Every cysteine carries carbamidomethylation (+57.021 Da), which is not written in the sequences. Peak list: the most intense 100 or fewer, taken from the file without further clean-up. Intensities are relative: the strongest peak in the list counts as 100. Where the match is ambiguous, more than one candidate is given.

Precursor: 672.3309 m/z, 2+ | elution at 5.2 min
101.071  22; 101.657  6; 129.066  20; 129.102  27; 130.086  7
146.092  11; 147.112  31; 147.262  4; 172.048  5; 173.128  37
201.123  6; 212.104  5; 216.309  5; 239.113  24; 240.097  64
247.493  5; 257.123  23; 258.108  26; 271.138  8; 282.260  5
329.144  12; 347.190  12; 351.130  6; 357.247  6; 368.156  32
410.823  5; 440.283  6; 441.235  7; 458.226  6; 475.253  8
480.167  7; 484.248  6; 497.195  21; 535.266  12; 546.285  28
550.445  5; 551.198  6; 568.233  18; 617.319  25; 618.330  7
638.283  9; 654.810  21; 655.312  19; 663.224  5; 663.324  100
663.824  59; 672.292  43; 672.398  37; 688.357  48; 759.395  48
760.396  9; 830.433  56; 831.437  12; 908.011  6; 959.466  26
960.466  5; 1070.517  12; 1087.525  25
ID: QQQEAAAAAQAEK
Match confidence: 99%
PTMs: none | Formula: C54H90N18O22 | Precursor mass error: -0.3 ppm | Share of listed intensity explained: 73% | Bond coverage: 10 of 12 | Protein: Uncharacterized abhydrolase domain-containing protein DDB_G0269086 (DDB_G0269086, Q55EQ3) | Protein positions: 401-413 | Organism: Dictyostelium discoideum | Observed mass: 1342.647 Da | Stretches of unproven order: A11-E12
Fragment assignments:
ion	m/z
a1	101.071
y1-H2O	129.102
y1-NH3	130.086
y1	147.112
b2-H2O	239.113
b2-NH3	240.097
b2	257.123
internal-QE	258.108
internal-AAQ	271.138
internal-QEA	329.144
y3	347.190
b3-NH3	368.156
y4-NH3	458.226
y4	475.253
b4-NH3	497.195
y11-H2O^2	535.266
y5	546.285
b5-NH3	568.233
y6	617.319
b6-H2O	638.283
p-H2O^2	663.324
p-H2O^2+i	663.824
y7	688.357
y8	759.395
y8+i	760.396
y9	830.433
y9+i	831.437
y10	959.466
y10+i	960.466
y11-NH3	1070.517
y11	1087.525

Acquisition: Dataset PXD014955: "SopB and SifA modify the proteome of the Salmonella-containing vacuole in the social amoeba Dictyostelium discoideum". The study's record names Dictyostelium discoideum and Salmonella enterica subsp. enterica serovar Typhimurium str. 14028S. Sample details: fraction: gel slice 3. Proteins were subjected to digestion with trypsin. Fragmentation: HCD; instrument: Q Exactive.